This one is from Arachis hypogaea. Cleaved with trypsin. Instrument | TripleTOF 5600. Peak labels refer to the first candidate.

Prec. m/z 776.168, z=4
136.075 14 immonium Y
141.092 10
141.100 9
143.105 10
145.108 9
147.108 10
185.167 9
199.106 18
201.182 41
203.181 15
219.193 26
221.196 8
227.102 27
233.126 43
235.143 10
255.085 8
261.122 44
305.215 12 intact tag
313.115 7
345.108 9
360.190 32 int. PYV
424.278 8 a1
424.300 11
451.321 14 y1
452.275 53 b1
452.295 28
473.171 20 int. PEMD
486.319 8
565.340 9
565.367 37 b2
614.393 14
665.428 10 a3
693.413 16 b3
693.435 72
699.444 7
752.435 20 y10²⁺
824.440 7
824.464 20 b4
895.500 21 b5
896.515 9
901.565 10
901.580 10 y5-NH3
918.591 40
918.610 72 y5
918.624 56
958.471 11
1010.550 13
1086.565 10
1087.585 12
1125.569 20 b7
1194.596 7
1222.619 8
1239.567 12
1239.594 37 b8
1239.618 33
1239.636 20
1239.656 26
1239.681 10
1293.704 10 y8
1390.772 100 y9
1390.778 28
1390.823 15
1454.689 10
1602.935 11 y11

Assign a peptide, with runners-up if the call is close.
(itraq8)-FLQMADDNPYVIPEMDPTLRK(itraq8)
Confidence: secure, 99%
Close rivals: -

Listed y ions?
y1, y5, y8, y9, y10 and y11.

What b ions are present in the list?
b1, b2, b3, b4, b5, b7 and b8.

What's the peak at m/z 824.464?
You are looking at b4 at m/z 824.464, which corresponds to the first 4 residues (FLQM), charge 1+.

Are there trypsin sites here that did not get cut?
Cleavage was missed after R20, for a total of 1.